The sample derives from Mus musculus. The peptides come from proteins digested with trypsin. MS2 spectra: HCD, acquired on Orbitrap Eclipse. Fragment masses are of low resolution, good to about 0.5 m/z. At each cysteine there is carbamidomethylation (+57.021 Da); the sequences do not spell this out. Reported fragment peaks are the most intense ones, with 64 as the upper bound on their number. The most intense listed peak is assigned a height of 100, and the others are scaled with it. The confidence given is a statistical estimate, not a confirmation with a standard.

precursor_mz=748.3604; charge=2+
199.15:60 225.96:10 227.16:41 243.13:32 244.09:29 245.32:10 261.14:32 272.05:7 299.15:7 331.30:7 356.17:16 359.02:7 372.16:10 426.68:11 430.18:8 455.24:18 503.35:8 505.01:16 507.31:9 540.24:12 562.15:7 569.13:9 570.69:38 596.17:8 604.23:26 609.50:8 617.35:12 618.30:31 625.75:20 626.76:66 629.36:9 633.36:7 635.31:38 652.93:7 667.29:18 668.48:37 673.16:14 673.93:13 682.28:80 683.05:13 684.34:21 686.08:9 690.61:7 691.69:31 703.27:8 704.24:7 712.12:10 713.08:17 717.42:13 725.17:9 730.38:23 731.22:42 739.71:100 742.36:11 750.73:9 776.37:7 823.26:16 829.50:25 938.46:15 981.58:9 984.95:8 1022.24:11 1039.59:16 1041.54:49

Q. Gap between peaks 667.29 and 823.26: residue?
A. The observed gap, 155.97, agrees with the residue mass of arginine (R), 156.10.

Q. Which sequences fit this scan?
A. LLETTDRPDGHQN
ID confidence: 0.99
Alternative assignments: none

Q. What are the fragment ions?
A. 739.71 is p-H2O²⁺, 199.15 is a2, 1041.54 is b9, 227.16 is b2, 570.69 is y10²⁺, 635.31 is y11²⁺, 243.13 is y2-H2O, 261.14 is y2, 618.30 is b11²⁺, 691.69 is y12²⁺, 829.50 is b7, 667.29 is y6, 455.24 is y4, 1039.59 is y9, 823.26 is y7, 356.17 is b3, 938.46 is y8, 540.24 is b5-H2O

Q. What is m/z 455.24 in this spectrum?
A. The signal at m/z 455.24 is annotated y4: the last 4 residues (GHQN), charge 1+.